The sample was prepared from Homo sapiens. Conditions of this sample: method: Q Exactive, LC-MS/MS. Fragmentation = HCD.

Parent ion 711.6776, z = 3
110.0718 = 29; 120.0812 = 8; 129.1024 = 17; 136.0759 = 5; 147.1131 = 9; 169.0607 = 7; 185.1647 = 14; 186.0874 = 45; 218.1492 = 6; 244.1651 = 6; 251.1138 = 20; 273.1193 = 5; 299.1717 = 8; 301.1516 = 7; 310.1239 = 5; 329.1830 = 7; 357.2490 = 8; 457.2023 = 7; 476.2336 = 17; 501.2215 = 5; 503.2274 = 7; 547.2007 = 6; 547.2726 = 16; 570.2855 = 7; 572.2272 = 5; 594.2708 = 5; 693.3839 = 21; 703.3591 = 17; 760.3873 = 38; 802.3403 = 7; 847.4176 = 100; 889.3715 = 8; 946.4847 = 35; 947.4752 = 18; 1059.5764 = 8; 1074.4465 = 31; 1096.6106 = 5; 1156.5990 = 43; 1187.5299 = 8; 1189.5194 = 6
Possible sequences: {"GQIGM(ox)DPSSGQLVSGGVAEEAK": "99%"}
Modifications: oxidation on M5 | Molecular formula: C87H145N25O35S | Theoretical neutral mass: 2132.0056 Da | Bonds covered: 14 of 21 | Protein match: 2-iminobutanoate/2-iminopropanoate deaminase (RIDA, P52758) | Location: 35-56 | Protein's organism: Homo sapiens | Precursor neutral mass: 2132.011 Da | Order not fixed by the main ion series: G1-Q2, G4-M5, D6-S8, G10-Q11, G16-V17
Annotated peaks: 847.4176: y9; 186.0874: b2; 760.3873: y8; 946.4847: y10; 1074.4465: b11; 703.3591: y7; 476.2336: y4; 129.1024: y1-H2O; 547.2726: y5; 147.1131: y1; 1187.5299: b12; 299.1717: b3; 1059.5764: y11; 889.3715: b9; 503.2274: b5; 329.1830: y3-H2O; 570.2855: internal-PSSGQL; 301.1516: internal-VSGG; 457.2023: internal-PSSGQ; 802.3403: b8; 169.0607: b2-NH3; 218.1492: y2; 273.1193: internal-SGQ